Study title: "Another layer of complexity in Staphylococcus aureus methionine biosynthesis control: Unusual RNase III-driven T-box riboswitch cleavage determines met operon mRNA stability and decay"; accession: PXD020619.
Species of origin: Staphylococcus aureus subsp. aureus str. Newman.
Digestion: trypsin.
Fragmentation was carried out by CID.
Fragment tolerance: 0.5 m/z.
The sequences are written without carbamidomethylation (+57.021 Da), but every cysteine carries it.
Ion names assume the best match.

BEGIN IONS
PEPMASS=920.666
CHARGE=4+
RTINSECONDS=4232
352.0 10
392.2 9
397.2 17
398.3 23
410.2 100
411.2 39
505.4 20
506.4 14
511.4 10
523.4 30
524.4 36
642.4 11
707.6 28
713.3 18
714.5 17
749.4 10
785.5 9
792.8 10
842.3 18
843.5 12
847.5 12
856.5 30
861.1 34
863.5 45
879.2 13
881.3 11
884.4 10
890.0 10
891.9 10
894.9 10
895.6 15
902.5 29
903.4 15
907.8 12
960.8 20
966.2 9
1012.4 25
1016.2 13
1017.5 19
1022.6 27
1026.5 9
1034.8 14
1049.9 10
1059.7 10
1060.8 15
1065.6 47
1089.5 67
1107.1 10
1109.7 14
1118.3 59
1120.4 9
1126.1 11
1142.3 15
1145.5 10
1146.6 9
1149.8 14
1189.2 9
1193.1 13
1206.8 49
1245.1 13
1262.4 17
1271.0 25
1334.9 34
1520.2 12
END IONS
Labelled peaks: 505.4 = y(5), 523.4 = b(10)^2+, 642.4 = y(6), 707.6 = y(20)^3+, 713.3 = y(7), 842.3 = y(8), 843.5 = y(8) M+1, 847.5 = b(24)^3+, 861.1 = y(16)^2+, 879.2 = y(25)^3+, 881.3 = b(17)^2+, 960.8 = y(18)^2+, 1012.4 = y(10), 1022.6 = y(29)^3+, 1060.8 = y(20)^2+, 1065.6 = y(30)^3+, 1089.5 = y(31)^3+, 1118.3 = y(21)^2+, 1126.1 = b(32)^3+, 1142.3 = b(22)^2+, 1206.8 = b(23)^2+, 1271.0 = b(24)^2+, 1334.9 = b(25)^2+
Leading candidate: NDNAAETSNKEATVDAEAQHDAEQQVAEAHAEASK (confidence 95%)
Modified residues: none
Matched intensity: 46%
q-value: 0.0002
Source protein: Uncharacterized protein (NWMN_0375, A0A0H3K6Y4)
Location: 242-276
Precursor neutral mass: 3678.635 Da
Residues the ladder does not order: N1-A4, T7-K10, E11-V14, A16-E17, A18-Q19, H20-A22, V26-A27, A31-E32, A33-K35